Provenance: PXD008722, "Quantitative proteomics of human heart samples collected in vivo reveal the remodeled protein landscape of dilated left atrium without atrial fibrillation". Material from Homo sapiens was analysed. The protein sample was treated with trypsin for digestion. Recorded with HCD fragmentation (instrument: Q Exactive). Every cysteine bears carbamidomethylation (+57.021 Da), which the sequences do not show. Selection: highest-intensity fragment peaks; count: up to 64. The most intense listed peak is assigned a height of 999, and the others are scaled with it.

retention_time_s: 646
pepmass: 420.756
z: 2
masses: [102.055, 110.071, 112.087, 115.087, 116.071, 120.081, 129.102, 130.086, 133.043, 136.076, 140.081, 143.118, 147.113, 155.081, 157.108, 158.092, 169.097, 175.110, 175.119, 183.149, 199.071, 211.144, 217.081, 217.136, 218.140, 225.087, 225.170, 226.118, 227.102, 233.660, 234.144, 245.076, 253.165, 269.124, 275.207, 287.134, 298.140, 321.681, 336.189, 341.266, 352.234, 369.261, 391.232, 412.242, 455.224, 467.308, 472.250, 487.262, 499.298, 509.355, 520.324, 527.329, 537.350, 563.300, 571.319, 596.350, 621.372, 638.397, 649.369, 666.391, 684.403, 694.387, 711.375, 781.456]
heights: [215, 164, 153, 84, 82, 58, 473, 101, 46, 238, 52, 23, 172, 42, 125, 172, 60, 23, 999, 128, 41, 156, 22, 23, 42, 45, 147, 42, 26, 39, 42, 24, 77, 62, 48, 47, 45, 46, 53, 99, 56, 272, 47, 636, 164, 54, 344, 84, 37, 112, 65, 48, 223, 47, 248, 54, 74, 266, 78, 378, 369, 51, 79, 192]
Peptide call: RLVPAER, probability 0.99
Modified residues: none
Calculated mass: 839.4977 Da
Backbone bonds with an ion: 6 of 6
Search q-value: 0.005
Organism: Homo sapiens
Neutral mass: 839.497 Da
Cleavage: one end was not made by the enzyme
Order not fixed by the main ion series: none
What each peak is: E immonium 102.06; R-NH3 immonium 112.09; y1-H2O 157.11; y1-NH3 158.09; int(PA) 169.10; y1 175.12; b4++ 233.66; b2-NH3 253.17; y2-NH3 287.13; int(PAE) 298.14; a3 341.27; b3-NH3 352.23; b3 369.26; p-NH3++ 412.24; y4-NH3 455.22; y4 472.25; a5 509.36; b5-NH3 520.32; b5 537.35; y5 571.32; a6 638.40; b6-NH3 649.37; b6 666.39; y6 684.40